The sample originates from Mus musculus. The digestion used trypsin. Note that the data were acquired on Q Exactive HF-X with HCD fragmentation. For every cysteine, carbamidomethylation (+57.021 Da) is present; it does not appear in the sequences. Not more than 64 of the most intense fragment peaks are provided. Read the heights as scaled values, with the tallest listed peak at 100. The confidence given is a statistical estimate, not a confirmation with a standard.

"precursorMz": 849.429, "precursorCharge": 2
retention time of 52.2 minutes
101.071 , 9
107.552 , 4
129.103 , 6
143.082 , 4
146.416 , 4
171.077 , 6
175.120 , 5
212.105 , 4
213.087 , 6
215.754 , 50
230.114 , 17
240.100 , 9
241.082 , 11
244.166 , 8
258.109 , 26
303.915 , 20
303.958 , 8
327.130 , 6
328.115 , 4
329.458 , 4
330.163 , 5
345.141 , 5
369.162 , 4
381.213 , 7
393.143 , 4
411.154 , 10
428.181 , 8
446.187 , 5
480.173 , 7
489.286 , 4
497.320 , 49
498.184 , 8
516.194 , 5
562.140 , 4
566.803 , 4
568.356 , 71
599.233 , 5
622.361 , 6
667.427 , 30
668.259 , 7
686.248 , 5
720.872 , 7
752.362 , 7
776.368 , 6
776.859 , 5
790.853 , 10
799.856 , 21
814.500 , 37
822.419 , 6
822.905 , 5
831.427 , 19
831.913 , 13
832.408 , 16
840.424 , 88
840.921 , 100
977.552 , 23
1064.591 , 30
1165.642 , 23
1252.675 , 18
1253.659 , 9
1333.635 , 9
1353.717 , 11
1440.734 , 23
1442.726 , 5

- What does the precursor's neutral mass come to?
  From (m/z − 1.00728) × 2 we get 1696.843 Da.

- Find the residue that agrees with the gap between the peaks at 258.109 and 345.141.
  The peaks are 87.032 apart, matching serine (S) with residue mass 87.032.

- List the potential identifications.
  1. QESTSTSYFVAPRPK [confident]

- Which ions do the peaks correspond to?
  a(1) at 101.071, y(1)-18 at 129.103, a(2) at 230.114, b(2)-18 at 240.100, b(2)-17 at 241.082, y(2) at 244.166, b(2) at 258.109, b(3)-18 at 327.130, b(3)-17 at 328.115, b(3) at 345.141, b(4)-18 at 428.181, b(4) at 446.187, y(8)^2+ at 489.286, y(4) at 497.320, b(5)-17 at 516.194, y(5) at 568.356, y(6) at 667.427, y(13)^2+ at 720.872, b(14)^2+ at 776.368, y(7) at 814.500, precursor-18^2+ at 840.424, precursor-17^2+ at 840.921, y(8) at 977.552, y(9) at 1064.591, y(10) at 1165.642, y(11) at 1252.675, y(12) at 1353.717, y(13) at 1440.734

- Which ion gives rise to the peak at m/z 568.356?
  The m/z 568.356 peak is y(5), meaning the last 5 residues (APRPK), charge 1+.